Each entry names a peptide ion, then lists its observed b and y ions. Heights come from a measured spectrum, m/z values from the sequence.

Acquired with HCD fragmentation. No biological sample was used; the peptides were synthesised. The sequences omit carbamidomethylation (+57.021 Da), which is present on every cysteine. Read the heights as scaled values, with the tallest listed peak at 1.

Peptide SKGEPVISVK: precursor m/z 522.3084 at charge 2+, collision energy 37
(147.113, 0.25) y1
(216.134, 0.36) b2
(246.181, 0.10) y2
(273.156, 0.05) b3
(321.713, 0.02) y6++
(333.213, 0.39) y3
(402.198, 0.13) b4
(446.297, 0.25) y4
(478.792, 0.12) y9++
(545.366, 0.03) y5
(598.320, 0.07) b6
(642.419, 0.76) y6
(711.404, 0.05) b7
(771.461, 0.06) y7
(798.436, 0.04) b8
(828.483, 1.00) y8

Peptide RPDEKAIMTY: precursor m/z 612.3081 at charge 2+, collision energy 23
(283.129, 0.67) y2
(471.247, 0.33) b8++
(521.771, 1.00) b9++
(810.447, 0.33) b7
(941.487, 0.33) b8

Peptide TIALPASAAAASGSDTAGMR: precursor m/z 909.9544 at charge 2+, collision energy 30
(175.119, 0.05) y1
(215.139, 0.36) b2
(286.176, 0.78) b3
(399.260, 0.07) b4
(535.266, 0.13) y5
(710.828, 0.17) y16++
(767.370, 0.05) y17++
(794.346, 0.15) y8
(881.378, 0.21) y9
(952.415, 0.26) y10
(1023.452, 0.28) y11
(1094.490, 0.30) y12
(1165.527, 0.15) y13
(1252.559, 0.16) y14
(1323.596, 0.08) y15
(1420.649, 1.00) y16
(1604.770, 0.02) y18

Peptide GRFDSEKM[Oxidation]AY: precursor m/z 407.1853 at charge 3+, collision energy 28
(182.081, 0.94) y1
(214.130, 0.17) b2
(238.616, 0.06) b4++
(253.118, 0.09) y2
(282.132, 0.04) b5++
(361.198, 0.12) b3
(400.154, 0.07) y3
(410.701, 0.07) b7++
(476.225, 0.64) b4
(484.219, 0.28) b8++
(519.737, 0.81) b9++
(528.249, 0.26) y4
(563.257, 0.36) b5
(657.291, 0.06) y5
(692.300, 0.45) b6
(744.323, 0.04) y6
(820.395, 1.00) b7

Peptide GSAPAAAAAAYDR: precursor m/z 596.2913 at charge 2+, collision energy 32
(145.061, 0.03) b2
(175.119, 0.19) y1
(216.098, 0.03) b3
(290.146, 0.04) y2
(313.151, 0.05) b4
(384.188, 0.05) b5
(453.209, 0.07) y3
(455.225, 0.05) b6
(488.746, 0.88) y10++
(524.246, 0.30) y4
(526.262, 0.03) b7
(595.283, 0.53) y5
(597.299, 0.01) b8
(666.321, 0.77) y6
(737.358, 0.88) y7
(808.395, 1.00) y8
(879.432, 0.63) y9
(976.485, 0.65) y10
(1047.522, 0.02) y11

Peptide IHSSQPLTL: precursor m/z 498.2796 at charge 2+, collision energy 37
(132.102, 0.21) y1
(233.150, 0.43) y2
(251.150, 0.52) b2
(277.140, 0.07) b5++
(325.666, 0.05) b6++
(338.182, 0.16) b3
(425.214, 0.07) b4
(432.732, 0.05) b8++
(443.286, 0.01) y4
(553.273, 1.00) b5
(650.326, 0.06) b6
(745.409, 0.02) y7
(763.410, 0.04) b7

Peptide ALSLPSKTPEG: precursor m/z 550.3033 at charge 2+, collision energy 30
(185.128, 0.29) b2
(272.160, 0.42) b3
(302.135, 0.18) y3
(358.185, 0.37) y7++
(385.245, 0.03) b4
(403.182, 0.06) y4
(414.727, 0.04) y8++
(531.277, 0.04) y5
(618.309, 0.07) y6
(715.362, 1.00) y7
(798.472, 0.05) b8
(828.446, 0.05) y8
(915.478, 0.14) y9

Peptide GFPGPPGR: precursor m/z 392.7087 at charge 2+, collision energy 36
(175.119, 0.20) y1
(205.097, 0.01) b2
(213.627, 0.40) y4++
(232.140, 0.02) y2
(290.664, 0.12) y6++
(329.193, 0.42) y3
(426.246, 0.42) y4
(483.267, 1.00) y5
(580.320, 0.37) y6

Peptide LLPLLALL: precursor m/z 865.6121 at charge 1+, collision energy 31
(227.175, 0.14) b2
(245.186, 0.05) y2
(316.223, 0.03) y3
(324.228, 1.00) b3
(429.307, 0.03) y4
(437.312, 0.42) b4
(550.396, 0.15) b5
(621.433, 0.58) b6
(639.444, 0.29) y6
(734.517, 0.07) b7

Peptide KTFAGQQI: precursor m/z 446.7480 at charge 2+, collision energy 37
(132.102, 1.00) y1
(224.631, 0.05) b4++
(230.150, 0.26) b2
(253.142, 0.10) b5++
(260.160, 0.13) y2
(377.218, 0.37) b3
(448.255, 0.64) b4
(505.277, 0.71) b5
(633.336, 0.53) b6
(761.394, 0.10) b7

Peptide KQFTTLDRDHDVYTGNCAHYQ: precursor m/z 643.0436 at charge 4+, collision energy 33
(147.076, 0.30) y1
(257.161, 0.05) b2
(310.140, 0.17) y2
(339.637, 0.04) y5++
(396.658, 0.03) y6++
(404.229, 0.04) b3
(414.879, 0.06) b10+++
(425.169, 0.02) y7++
(447.199, 0.31) y3
(453.221, 0.95) b11+++
(475.693, 0.06) y8++
(486.244, 0.13) b12+++
(505.277, 0.02) b4
(518.236, 0.15) y4
(553.285, 0.05) b9++
(574.281, 0.02) b14+++
(593.288, 0.02) b15+++
(606.759, 0.15) y10++
(621.815, 0.13) b10++
(631.303, 0.04) b16+++
(678.266, 0.16) y5
(679.328, 1.00) b11++
(728.863, 0.53) b12++
(792.309, 0.11) y6
(810.394, 0.11) b13++
(849.331, 0.31) y7
(889.429, 0.03) b15++
(950.378, 0.22) y8
(1113.442, 0.06) y9

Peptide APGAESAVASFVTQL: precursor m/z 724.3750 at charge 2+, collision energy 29
(132.102, 0.43) y1
(169.097, 0.10) b2
(226.119, 0.16) b3
(260.160, 1.00) y2
(297.156, 0.07) b4
(361.208, 0.90) y3
(426.198, 0.21) b5
(460.277, 0.09) y4
(513.230, 0.28) b6
(584.267, 0.26) b7
(607.345, 0.08) y5
(683.336, 0.99) b8
(754.373, 0.55) b9
(841.405, 0.67) b10
(988.473, 0.78) b11
(1087.542, 0.49) b12

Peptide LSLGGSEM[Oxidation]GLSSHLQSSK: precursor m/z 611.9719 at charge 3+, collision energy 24
(147.113, 0.01) y1
(201.123, 0.26) b2
(321.177, 0.03) y3
(371.229, 0.03) b4
(449.235, 0.03) y4
(562.320, 0.03) y5
(595.795, 0.03) y11++
(660.317, 0.04) y12++
(703.833, 0.06) y13++
(732.343, 0.26) y14++
(760.854, 1.00) y15++
(786.410, 0.04) y7
(817.396, 0.67) y16++
(860.912, 0.42) y17++
(873.442, 0.06) y8
(1043.548, 0.03) y10

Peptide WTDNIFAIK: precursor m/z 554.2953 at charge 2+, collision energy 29
(147.113, 0.33) y1
(260.197, 0.22) y2
(288.134, 0.17) b2
(331.234, 0.34) y3
(478.302, 0.46) y4
(591.386, 0.10) y5
(630.288, 0.03) b5
(705.429, 0.24) y6
(820.456, 0.89) y7
(921.504, 1.00) y8